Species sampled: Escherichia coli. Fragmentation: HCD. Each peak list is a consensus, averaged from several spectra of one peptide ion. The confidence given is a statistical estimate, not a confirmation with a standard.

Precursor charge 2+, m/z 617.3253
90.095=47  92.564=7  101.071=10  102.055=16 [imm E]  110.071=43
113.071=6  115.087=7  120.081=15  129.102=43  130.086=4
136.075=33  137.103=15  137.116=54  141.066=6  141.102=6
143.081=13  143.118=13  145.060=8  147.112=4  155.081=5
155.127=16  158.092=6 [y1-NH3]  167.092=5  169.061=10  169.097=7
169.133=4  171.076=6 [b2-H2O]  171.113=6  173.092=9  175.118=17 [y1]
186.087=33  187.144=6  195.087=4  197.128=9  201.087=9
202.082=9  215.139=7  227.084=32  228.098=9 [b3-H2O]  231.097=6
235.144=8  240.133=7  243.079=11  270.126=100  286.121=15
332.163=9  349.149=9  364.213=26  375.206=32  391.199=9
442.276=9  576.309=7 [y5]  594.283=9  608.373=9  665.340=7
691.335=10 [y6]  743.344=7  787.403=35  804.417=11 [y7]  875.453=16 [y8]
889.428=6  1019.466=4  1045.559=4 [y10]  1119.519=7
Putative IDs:
1) STGLALDSEGKR 0.90
Mods: none | Elemental formula: C50H88N16O20 | Share of listed intensity explained: 11% | Backbone bonds with an ion: 6 of 11 | Organism: Escherichia coli